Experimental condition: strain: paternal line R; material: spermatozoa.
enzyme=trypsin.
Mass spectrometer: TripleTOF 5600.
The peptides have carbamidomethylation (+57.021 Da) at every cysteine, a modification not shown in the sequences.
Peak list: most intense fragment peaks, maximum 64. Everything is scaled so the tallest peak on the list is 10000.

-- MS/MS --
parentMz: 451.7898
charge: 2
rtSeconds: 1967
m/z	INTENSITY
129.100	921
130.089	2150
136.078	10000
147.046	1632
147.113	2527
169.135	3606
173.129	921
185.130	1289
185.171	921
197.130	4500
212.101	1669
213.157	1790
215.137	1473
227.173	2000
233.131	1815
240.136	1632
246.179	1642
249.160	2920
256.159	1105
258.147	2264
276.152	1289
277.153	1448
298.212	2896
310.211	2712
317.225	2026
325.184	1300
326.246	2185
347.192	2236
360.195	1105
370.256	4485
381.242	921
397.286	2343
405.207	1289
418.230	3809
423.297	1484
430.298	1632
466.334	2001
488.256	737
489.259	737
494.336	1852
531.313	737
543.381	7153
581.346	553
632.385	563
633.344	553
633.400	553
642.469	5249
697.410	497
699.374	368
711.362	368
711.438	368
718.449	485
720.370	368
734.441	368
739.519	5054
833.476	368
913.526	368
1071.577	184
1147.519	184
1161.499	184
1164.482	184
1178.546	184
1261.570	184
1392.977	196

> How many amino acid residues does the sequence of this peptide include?
It has 8 residues.

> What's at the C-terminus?
Lysine, K.

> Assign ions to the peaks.
y1 147.11, y2 246.18, y4 430.30, y5 543.38, y7 739.52, y7^2+ 370.26, b3 360.20, y1-18 129.10, a2 233.13, internal ILA 298.21, internal PVI 310.21, internal PVIL 423.30, imm Y 136.08

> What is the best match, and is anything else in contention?
YPVILAVK
Assignment confidence: 90%

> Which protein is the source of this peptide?
ABC transporter domain-containing protein (G1U0R8), residues 1348 to 1355 (shared; other genes: 9).

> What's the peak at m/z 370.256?
m/z 370.256 corresponds to y7^2+, i.e. the last 7 residues (PVILAVK), charge 2+.

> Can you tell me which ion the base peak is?
The peak at m/z 136.078 comes from imm Y, that is, the immonium ion of tyrosine.